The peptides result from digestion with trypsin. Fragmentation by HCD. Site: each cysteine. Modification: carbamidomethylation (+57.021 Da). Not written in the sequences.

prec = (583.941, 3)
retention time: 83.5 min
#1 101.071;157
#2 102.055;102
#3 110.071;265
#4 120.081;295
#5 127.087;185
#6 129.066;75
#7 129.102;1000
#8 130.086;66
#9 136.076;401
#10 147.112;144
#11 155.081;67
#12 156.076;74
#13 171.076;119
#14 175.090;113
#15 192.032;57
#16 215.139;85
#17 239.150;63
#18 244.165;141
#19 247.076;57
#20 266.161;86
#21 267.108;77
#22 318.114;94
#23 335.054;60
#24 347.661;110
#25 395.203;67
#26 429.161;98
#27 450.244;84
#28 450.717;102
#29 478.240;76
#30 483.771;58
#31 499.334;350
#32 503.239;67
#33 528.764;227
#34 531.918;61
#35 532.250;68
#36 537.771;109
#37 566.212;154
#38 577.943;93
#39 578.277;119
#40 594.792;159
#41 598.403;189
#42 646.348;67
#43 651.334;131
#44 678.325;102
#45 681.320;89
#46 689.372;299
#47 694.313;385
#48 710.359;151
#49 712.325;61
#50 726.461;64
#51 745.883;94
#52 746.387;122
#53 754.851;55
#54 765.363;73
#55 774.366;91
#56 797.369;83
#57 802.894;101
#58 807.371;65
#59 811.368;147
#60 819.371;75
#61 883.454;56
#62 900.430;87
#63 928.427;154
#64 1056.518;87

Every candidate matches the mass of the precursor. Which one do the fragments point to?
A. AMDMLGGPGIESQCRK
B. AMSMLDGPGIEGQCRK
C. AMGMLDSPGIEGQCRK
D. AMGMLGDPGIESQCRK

A, AMDMLGGPGIESQCRK.

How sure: almost certain
Fragment annotation: y1-H2O at 129.102, y9-H2O^2 at 528.764, y11^2 at 594.792, Imm-Q at 101.071, y1 at 147.112, y12^2 at 651.334, a2 at 175.090, y9^2 at 537.771, Imm-E at 102.055, b3 at 318.114, y14^2 at 774.366, y9-H2O at 1056.518, y13^3 at 478.240, y14-H2O^2 at 765.363, y1-NH3 at 130.086, y6 at 807.371